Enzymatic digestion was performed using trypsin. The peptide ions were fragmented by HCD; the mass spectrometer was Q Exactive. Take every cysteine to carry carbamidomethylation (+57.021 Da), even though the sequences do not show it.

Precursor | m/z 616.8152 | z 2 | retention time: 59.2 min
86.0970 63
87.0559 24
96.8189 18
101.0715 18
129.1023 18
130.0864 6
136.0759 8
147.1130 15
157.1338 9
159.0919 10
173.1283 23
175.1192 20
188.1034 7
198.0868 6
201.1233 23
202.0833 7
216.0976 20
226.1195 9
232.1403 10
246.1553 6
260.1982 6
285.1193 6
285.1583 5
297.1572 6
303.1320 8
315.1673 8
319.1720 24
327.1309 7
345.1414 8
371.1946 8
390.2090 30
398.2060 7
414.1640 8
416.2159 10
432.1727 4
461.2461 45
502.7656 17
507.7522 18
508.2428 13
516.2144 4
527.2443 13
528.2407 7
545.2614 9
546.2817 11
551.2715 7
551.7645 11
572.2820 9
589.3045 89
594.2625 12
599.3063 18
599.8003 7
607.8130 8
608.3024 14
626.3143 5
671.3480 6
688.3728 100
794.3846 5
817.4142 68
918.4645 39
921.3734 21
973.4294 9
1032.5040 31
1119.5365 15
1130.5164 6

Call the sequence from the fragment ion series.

The precursor has m/z 616.8152 and charge 2+, which gives a neutral mass of 1231.616 Da.

y fragments, read from the C-terminus, starting with one water and one proton (19.018):
y1 175.1192: +156.1014 = R
y2 232.1403: +57.0211 = G
y3 319.1720: +87.0317 = S
y4 390.2090: +71.0370 = A
y5 461.2461: +71.0371 = A
y6 589.3045: +128.0584 = Q
y7 688.3728: +99.0683 = V
y8 817.4142: +129.0414 = E
y9 918.4645: +101.0503 = T
y10 1032.5040: +114.0395 = N
y11 1119.5365: +87.0325 = S
Gap between the last y ion and the whole peptide (MH+): 113.09 = L/I

With a proton (1.007) as the starting point, the b ladder from the N-terminus reads:
b2 201.1233: +200.1160 = a gap that fits L/I + S, or T + V (order open)
b3 315.1673: +114.0440 = N
b4 416.2159: +101.0486 = T
b5 545.2614: +129.0455 = E

The sequence assigned to this spectrum is LSNTEVQAASGR, and its computed mass is 1231.616 Da. The mass differences alone cannot distinguish L from I.

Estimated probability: 99%
Peak assignments:
175.1192,y1 +R
232.1403,y2 +G
319.1720,y3 +S
390.2090,y4 +A
461.2461,y5 +A
589.3045,y6 +Q
688.3728,y7 +V
817.4142,y8 +E
918.4645,y9 +T
1032.5040,y10 +N
1119.5365,y11 +S
201.1233,b2 +LS
315.1673,b3 +N
416.2159,b4 +T
545.2614,b5 +E
572.2820,y6-NH3
671.3480,y7-NH3
507.7522,y10-H2O(2+)
508.2428,y10-NH3(2+)
551.2715,y11-H2O(2+)
551.7645,y11-NH3(2+)
297.1572,b3-H2O
398.2060,b4-H2O
527.2443,b5-H2O
626.3143,b6-H2O
173.1283,a2
607.8130,precursor-H2O(2+)
608.3024,precursor-NH3(2+)
188.1034,internal NT-CO
198.0868,internal NT-H2O
202.0833,internal SN
216.0976,internal NT
285.1193,internal SNT-H2O
303.1320,internal SNT
327.1309,internal NTE-H2O
345.1414,internal NTE
432.1727,internal SNTE
86.0970,Imm-L/I
87.0559,Imm-N
101.0715,Imm-Q